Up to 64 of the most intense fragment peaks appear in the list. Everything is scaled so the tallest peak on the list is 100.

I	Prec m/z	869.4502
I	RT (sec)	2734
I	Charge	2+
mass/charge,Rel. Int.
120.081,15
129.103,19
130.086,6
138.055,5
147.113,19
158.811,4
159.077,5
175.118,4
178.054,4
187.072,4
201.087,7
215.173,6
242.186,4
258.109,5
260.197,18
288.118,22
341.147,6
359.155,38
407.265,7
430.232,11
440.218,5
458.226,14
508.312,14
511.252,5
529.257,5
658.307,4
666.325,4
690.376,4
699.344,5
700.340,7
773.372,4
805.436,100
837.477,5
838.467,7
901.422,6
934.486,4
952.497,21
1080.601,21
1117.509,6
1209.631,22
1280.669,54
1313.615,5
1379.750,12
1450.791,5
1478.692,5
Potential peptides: {"TGEAVAEKDSEITFIK": "very high, 99%"}
Chemical formula: C76H124N18O28
Calculated monoisotopic mass: 1736.8832 Da
Share of listed intensity explained: 74%
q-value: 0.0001
Residues the ladder does not order: T1-G2, S10-E11
Assigned peaks:
ion	m/z
imm. F	120.081
y1-H2O	129.103
y1-NH3	130.086
y1	147.113
b2	159.077
GE internal	187.072
EA internal	201.087
y2-H2O	242.186
GEA internal	258.109
y2	260.197
b3	288.118
b4-H2O	341.147
b4	359.155
y3	407.265
a5	430.232
b5-H2O	440.218
b5	458.226
y4	508.312
b6-H2O	511.252
b6	529.257
b7	658.307
b13(2+)	666.325
y12(2+)	690.376
y7	837.477
b9	901.422
y8-H2O	934.486
y8	952.497
y9	1080.601
b11	1117.509
y10	1209.631
y11	1280.669
b13-H2O	1313.615
y12	1379.750
y13	1450.791
b14	1478.692

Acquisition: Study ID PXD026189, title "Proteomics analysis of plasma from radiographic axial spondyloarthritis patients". Taxonomy: Homo sapiens. Sample conditions: material: depleted plasma; treatment: adalimumab; clinical group: axial spondyloarthritis, responder. Enzyme: trypsin. Acquired on Q Exactive HF.